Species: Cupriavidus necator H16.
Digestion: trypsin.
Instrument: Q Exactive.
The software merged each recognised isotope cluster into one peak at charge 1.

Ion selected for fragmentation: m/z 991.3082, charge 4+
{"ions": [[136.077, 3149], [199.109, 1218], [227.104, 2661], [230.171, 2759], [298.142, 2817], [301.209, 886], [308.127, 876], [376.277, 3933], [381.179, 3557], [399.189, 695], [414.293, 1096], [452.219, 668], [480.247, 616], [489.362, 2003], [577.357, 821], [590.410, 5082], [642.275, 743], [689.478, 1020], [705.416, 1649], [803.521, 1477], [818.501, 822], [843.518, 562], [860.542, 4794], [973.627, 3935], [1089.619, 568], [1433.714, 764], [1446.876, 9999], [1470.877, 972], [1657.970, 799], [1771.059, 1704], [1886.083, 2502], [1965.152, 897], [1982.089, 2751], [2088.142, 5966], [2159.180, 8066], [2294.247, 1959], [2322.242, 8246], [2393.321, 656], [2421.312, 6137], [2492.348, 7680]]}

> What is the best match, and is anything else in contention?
{"[TMT6plex]-ALYQLGDVK[TMT6plex]PNIDSDAYVAPEATVIGNVTLK[TMT6plex]": "99%"}

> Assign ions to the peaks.
136.077 Y immonium, 199.109 PE-CO internal, 227.104 PE internal, 230.171 cleaved tag, 298.142 APE internal, 301.209 b1+, 376.277 y1+, 399.189 PEAT internal, 414.293 b2+, 489.362 y2+, 577.357 b3+, 590.410 y3+, 642.275 PNIDSD internal, 689.478 y4+, 705.416 b4+, 803.521 y5+, 818.501 b5+, 843.518 y6-NH3+, 860.542 y6+, 973.627 y7+, 1089.619 b8+, 1446.876 b9+, 1470.877 y12+, 1657.970 b11+, 1771.059 b12+, 1886.083 b13+, 2088.142 b15+, 2159.180 b16+, 2294.247 a17+, 2322.242 b17+, 2393.321 a18+, 2421.312 b18+, 2492.348 b19+

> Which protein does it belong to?
Carbonic anhydrase / acetyltransferase (H16_A1192, Q0KCD8), residues 2 to 32.

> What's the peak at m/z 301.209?
At m/z 301.209: b1+, corresponding to the first residue (A), charge 1+.

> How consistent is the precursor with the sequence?
Theoretical m/z 991.3078; mass error +0.4 ppm.

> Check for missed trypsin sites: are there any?
None present.